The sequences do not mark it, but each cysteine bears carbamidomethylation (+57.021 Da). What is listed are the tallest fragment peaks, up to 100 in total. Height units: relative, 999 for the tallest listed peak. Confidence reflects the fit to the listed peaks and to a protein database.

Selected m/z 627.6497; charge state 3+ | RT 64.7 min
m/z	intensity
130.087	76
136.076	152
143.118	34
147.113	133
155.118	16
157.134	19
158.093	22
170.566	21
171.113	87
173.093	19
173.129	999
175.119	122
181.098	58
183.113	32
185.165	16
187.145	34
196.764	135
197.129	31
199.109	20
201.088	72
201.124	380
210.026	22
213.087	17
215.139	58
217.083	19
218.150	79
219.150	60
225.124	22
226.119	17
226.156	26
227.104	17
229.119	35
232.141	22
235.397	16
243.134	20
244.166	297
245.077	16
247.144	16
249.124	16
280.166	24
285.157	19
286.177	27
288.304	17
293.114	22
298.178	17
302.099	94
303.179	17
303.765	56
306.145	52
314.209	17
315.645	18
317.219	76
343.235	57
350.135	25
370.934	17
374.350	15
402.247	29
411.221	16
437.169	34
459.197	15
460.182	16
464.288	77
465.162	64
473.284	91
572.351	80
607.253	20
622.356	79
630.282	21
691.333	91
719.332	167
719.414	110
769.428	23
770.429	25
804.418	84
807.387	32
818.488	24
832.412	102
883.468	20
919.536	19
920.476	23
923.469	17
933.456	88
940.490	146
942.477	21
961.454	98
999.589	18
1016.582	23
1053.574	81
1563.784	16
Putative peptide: AEYEGDSIPTVFVAVAGR
Reliability: 90%
Other possibilities: none close
Elemental formula: C84H129N21O28 | Calculated mass: 1879.9316 Da | Share of listed intensity explained: 16% | Stretches of unproven order: A1-E2, Y3-I8
Peak identities: {"y(1)": 175.119, "y(2)": 232.141, "y(3)": 303.179, "y(4)": 402.247, "y(5)": 473.284, "y(6)": 572.351, "y(7)": 719.414, "y(8)": 818.488, "y(9)": 919.536, "y(10)": 1016.582, "b(2)": 201.088, "y(1)-NH3": 158.093, "y(16)-NH3++": 832.412, "a(2)": 173.093, "imm Y": 136.076}
Probably co-isolated: RPCFSALELDEGYVPK [z=3] - y(1) 147.113, y(2) 244.166, y(3) 343.235, b(6) 719.332, y(7) 807.387, y(8) 920.476, b(8) 961.454

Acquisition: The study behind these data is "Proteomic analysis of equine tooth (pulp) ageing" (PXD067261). Sample from Equus caballus. Label-free proteomics of horse cheek tooth dental pulp to characterise protein changes with ageing and dental disease. Teeth came from mature adult, old healthy and diseased (apical infection) horses, with old healthy teeth as age-matched controls for disease. Sample details: material: dental pulp of cheek tooth; extract: guanidine hydrochloride extract. Digest: trypsin. Instrument = Q Exactive HF.